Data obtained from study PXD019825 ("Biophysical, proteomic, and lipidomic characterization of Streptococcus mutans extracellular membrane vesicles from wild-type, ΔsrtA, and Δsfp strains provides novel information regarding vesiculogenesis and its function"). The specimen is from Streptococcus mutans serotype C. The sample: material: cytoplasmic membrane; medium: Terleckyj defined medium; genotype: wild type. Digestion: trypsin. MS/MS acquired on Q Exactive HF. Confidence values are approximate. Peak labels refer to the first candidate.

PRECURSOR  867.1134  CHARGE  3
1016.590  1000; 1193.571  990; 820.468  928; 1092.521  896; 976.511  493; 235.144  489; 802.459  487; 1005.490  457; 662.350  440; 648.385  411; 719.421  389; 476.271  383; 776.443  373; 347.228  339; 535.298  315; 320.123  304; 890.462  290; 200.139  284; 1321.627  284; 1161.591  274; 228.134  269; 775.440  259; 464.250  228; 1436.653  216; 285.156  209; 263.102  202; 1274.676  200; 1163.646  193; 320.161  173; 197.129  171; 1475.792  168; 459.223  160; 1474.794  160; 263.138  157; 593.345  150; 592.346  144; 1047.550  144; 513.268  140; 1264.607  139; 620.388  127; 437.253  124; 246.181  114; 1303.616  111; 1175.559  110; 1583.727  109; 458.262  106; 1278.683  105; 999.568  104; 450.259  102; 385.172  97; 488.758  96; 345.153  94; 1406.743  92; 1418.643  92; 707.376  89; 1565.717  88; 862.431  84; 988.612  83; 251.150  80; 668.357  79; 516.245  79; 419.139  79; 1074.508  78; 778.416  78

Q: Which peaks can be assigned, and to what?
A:
197.129 internal-PV
200.139 a(2)
228.134 b(2)
246.181 y(2)
251.150 internal-IH
263.102 internal-FD
285.156 b(3)
320.123 internal-FDG
347.228 y(3)
419.139 internal-TSDD
450.259 b(9)-H2O^2
458.262 y(4)-H2O
459.223 internal-PVFD
476.271 y(4)
516.245 internal-WETV
535.298 b(5)
620.388 a(6)
648.385 b(6)
662.350 y(5)
668.357 b(13)^2
719.421 b(7)
775.440 y(6)
802.459 b(8)-H2O
820.468 b(8)
890.462 y(7)
999.568 b(10)-NH3
1005.490 y(8)
1016.590 b(10)
1074.508 y(9)-H2O
1092.521 y(9)
1175.559 y(10)-H2O
1193.571 y(10)
1264.607 y(11)
1278.683 b(12)
1303.616 y(12)-H2O
1321.627 y(12)
1406.743 b(14)
1418.643 y(13)-H2O
1436.653 y(13)
1565.717 y(14)-H2O
1583.727 y(14)

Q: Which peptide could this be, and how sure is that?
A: NLGIHIATPVFDGATSDDLWETVK (probable)

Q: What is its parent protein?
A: DNA-directed RNA polymerase subunit beta (rpoB, Q8DS46), residues 978 to 1001.

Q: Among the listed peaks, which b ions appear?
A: b2, b3, b5, b6, b7, b8, b10, b12, b13 and b14.

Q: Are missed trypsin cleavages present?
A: No.